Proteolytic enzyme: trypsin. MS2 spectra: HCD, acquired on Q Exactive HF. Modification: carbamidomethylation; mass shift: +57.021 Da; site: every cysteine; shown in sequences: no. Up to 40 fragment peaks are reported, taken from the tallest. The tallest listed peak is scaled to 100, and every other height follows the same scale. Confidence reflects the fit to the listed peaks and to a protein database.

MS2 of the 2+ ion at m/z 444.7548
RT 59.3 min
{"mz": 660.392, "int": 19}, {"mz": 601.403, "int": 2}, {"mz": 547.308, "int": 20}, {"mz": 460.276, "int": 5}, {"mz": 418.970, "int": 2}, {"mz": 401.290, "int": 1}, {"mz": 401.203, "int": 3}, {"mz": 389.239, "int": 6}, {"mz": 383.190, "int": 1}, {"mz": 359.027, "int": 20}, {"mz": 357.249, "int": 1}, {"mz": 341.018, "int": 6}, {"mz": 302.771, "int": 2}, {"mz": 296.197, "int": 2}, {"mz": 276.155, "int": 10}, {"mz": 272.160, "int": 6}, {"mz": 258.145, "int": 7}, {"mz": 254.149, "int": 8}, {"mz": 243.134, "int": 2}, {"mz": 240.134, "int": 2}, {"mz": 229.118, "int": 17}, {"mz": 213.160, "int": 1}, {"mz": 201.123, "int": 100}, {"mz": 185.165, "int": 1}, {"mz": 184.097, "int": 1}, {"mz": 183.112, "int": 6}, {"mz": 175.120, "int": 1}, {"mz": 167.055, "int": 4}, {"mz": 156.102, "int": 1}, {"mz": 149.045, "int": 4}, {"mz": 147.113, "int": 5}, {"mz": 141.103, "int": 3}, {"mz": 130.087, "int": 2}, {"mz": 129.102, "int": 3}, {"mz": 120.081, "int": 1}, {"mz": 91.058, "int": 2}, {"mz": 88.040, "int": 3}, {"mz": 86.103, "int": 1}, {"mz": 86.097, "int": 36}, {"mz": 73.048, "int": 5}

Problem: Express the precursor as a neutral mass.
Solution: By the relation M = (m/z − 1.00728) × 2, M is 887.495 Da.

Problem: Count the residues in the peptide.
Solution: The peptide is 8 residues long.

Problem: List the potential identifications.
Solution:
  DLLSALEK	confident, 99%

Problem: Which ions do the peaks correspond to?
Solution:
- y1, 147.11
- y2, 276.16
- y3, 389.24
- y4, 460.28
- y5, 547.31
- y6, 660.39
- b2, 229.12
- y1-H2O, 129.10
- y1-NH3, 130.09
- y2-H2O, 258.15
- a1, 88.04
- a2, 201.12
- internal LE, 243.13
- internal LSA-H2O, 254.15
- internal LSA, 272.16
- internal SALE, 401.20
- immonium L/I, 86.10

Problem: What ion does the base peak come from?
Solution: The signal at m/z 201.123 is annotated a2: the first 2 residues (DL), charge 1+, minus CO.